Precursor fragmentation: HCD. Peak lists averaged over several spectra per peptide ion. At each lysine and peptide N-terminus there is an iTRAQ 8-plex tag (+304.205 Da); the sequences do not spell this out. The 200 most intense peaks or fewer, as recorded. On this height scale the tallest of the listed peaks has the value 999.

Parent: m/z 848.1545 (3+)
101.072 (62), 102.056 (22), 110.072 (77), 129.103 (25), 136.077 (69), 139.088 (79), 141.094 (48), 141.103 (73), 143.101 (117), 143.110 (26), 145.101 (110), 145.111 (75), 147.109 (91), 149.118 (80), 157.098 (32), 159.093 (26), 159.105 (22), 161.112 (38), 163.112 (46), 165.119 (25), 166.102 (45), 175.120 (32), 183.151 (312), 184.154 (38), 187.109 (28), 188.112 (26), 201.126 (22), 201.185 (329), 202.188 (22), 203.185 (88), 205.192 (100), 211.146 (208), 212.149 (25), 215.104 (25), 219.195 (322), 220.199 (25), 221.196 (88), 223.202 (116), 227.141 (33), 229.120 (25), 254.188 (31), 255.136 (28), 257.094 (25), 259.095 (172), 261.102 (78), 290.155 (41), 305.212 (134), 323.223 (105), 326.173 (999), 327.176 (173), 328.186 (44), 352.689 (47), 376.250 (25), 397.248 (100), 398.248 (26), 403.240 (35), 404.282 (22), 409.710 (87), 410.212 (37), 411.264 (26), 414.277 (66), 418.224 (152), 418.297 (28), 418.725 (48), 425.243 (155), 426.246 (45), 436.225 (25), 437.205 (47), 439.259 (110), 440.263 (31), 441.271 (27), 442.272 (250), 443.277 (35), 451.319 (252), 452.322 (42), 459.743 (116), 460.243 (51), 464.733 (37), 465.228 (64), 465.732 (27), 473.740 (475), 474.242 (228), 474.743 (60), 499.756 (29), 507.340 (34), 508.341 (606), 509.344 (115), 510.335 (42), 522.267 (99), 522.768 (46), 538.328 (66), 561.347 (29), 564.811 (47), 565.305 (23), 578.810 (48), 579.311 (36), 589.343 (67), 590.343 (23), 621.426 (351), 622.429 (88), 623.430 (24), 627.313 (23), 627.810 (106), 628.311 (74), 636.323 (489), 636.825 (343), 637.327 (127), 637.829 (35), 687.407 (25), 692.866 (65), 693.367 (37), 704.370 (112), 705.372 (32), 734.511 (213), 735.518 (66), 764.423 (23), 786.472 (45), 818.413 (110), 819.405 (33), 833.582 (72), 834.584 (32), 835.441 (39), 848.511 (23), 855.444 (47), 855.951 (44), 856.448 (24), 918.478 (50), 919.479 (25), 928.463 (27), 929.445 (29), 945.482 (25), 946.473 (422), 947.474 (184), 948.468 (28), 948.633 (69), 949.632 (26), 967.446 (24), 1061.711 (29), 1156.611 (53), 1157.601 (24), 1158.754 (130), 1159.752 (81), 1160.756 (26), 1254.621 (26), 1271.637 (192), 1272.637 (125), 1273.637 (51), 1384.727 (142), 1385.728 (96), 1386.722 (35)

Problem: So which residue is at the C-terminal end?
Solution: Lysine (K)

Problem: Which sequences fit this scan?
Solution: HFDNQPIDLPLDVLLGK, probability 99%

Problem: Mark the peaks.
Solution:
ion	m/z
immonium Q	101.072
immonium H	110.072
internal-PI-CO	183.151
internal-PI-CO isotope	184.154
internal-DV-CO	187.109
internal-ID-CO	201.126
internal-PI	211.146
internal-PI isotope	212.149
internal-DV	215.104
internal-ID	229.120
cleaved tag	305.212
internal-PID	326.173
internal-PID isotope	327.176
internal-LDV	328.186
b3++	352.689
b4++	409.710
b4++ isotope	410.212
a1+	414.277
internal-PLDV	425.243
internal-PLDV isotope	426.246
internal-PIDL	439.259
internal-PIDL isotope	440.263
internal-LDVL	441.271
b1+	442.272
b1+ isotope	443.277
y1+	451.319
y1+ isotope	452.322
b5-H2O++	464.733
b5-NH3++	465.228
b5-NH3++ isotope	465.732
b5++	473.740
b5++ isotope	474.242
b5++ 2nd isotope	474.743
y2+	508.341
y2+ isotope	509.344
b6++	522.267
b6++ isotope	522.768
internal-PLDVL	538.328
a2+	561.347
b7++	578.810
b7++ isotope	579.311
b2+	589.343
b2+ isotope	590.343
y3+	621.426
y3+ isotope	622.429
y3+ 2nd isotope	623.430
b8-H2O++	627.313
b8-NH3++	627.810
b8-NH3++ isotope	628.311
b8++	636.323
b8++ isotope	636.825
b8++ 2nd isotope	637.327
b8++ 3rd isotope	637.829
b9++	692.866
b9++ isotope	693.367
b3+	704.370
b3+ isotope	705.372
y4+	734.511
y4+ isotope	735.518
b4+	818.413
b4+ isotope	819.405
y5+	833.582
y5+ isotope	834.584
b12++	855.444
b12++ isotope	855.951
b12++ 2nd isotope	856.448
a5+	918.478
a5+ isotope	919.479
b5-H2O+	928.463
b5-NH3+	929.445
b5+	946.473
b5+ isotope	947.474
b5+ 2nd isotope	948.468
b7+	1156.611
b7+ isotope	1157.601
y8+	1158.754
y8+ isotope	1159.752
y8+ 2nd isotope	1160.756
b8-NH3+	1254.621
b8+	1271.637
b8+ isotope	1272.637
b8+ 2nd isotope	1273.637
b9+	1384.727
b9+ isotope	1385.728
b9+ 2nd isotope	1386.722